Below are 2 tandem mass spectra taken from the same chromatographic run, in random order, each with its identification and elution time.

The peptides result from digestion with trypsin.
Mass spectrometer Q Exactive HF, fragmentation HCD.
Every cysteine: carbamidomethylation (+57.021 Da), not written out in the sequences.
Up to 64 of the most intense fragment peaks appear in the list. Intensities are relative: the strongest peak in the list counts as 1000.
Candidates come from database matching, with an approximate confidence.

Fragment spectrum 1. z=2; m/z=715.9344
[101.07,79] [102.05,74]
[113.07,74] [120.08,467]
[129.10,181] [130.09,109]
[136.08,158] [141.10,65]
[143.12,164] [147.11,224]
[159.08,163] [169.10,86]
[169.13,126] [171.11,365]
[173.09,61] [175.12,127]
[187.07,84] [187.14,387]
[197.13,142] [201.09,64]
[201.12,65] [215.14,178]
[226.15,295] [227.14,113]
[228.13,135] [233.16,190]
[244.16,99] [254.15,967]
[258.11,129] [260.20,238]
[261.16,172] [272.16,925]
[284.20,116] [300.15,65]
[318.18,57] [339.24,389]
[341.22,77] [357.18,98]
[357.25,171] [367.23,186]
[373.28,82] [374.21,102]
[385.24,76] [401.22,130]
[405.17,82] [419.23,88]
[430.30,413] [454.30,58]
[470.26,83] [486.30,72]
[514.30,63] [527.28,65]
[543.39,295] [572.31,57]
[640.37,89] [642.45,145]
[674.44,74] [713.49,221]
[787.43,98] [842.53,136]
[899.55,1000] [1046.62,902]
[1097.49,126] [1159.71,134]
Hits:
1. LGTLFGEAVLGLLK: 0.99
Peak annotations: 102.05 = Imm-E | 120.08 = Imm-F | 129.10 = y1-H2O | 130.09 = y1-NH3 | 143.12 = a2 | 147.11 = y1 | 159.08 = internal GT | 171.11 = b2 | 173.09 = internal EA-CO | 187.07 = internal GE | 187.14 = internal TL-CO | 197.13 = internal TL-H2O | 201.09 = internal EA | 215.14 = internal TL | 233.16 = internal LF-CO | 244.16 = a3 | 254.15 = b3-H2O | 258.11 = internal GEA | 260.20 = y2 | 261.16 = internal LF | 272.16 = b3 | 284.20 = internal AVL | 300.15 = internal EAV | 318.18 = internal LFG | 341.22 = internal AVLG | 357.18 = internal GEAV | 357.25 = y7++ | 367.23 = b4-H2O | 373.28 = y3 | 385.24 = b4 | 405.17 = internal FGEA | 419.23 = internal GTLF | 430.30 = y4 | 514.30 = b5-H2O | 543.39 = y5 | 642.45 = y6 | 713.49 = y7 | 842.53 = y8 | 899.55 = y9 | 1046.62 = y10 | 1159.71 = y11
tR = 28.1 min

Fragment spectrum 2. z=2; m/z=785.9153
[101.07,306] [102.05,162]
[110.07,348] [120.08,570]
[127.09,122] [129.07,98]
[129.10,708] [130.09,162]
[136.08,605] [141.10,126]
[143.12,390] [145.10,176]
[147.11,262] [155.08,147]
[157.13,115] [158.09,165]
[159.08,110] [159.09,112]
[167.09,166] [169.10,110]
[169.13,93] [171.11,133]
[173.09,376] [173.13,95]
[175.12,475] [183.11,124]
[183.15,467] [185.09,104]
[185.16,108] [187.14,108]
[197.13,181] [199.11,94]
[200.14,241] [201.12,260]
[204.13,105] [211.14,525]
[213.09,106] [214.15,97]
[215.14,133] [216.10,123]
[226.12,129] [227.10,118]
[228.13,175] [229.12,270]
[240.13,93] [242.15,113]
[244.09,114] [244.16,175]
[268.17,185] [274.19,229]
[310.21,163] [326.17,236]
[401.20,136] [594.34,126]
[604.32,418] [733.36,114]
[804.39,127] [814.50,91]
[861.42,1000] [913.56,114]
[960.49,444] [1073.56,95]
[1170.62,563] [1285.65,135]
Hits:
1. ATIDPLVGAQ(+0.98)PFQGR: 0.99
Peak annotations: 101.07 = Imm-Q | 120.08 = Imm-F | 145.10 = a2 | 155.08 = b2-H2O | 158.09 = y1-NH3 | 173.09 = b2 | 175.12 = y1 | 228.13 = internal VGA | 268.17 = b3-H2O | 310.21 = internal PLV | 326.17 = internal IDP | 401.20 = b4 | 604.32 = y5 | 733.36 = y6 | 804.39 = y7 | 861.42 = y8 | 960.49 = y9 | 1073.56 = y10 | 1170.62 = y11 | 1285.65 = y12
tR = 19.9 min